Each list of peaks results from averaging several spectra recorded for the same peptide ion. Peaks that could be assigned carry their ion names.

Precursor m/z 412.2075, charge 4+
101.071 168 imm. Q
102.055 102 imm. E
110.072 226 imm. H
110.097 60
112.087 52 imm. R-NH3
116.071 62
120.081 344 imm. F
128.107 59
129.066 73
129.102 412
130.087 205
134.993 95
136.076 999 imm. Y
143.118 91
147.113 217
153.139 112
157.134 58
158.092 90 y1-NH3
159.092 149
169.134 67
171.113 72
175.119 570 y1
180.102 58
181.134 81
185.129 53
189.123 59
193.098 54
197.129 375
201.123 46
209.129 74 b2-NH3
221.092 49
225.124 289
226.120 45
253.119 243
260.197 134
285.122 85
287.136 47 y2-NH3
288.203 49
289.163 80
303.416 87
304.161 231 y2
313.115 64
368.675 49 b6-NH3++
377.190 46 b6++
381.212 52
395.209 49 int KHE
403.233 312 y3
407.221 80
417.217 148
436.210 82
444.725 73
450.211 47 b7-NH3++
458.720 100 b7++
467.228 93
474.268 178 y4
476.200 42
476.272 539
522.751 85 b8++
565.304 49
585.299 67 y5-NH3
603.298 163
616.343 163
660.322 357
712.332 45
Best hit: PKHEFNYQQAVER
Probability correct: 98%
Mods: none
Elemental formula: C73H108N22O22
Theoretical neutral mass: 1644.8009 Da
Matched intensity: 41%
Cleavages seen: 7 of 12

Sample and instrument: Organism: Escherichia coli. How were the ions fragmented? By HCD.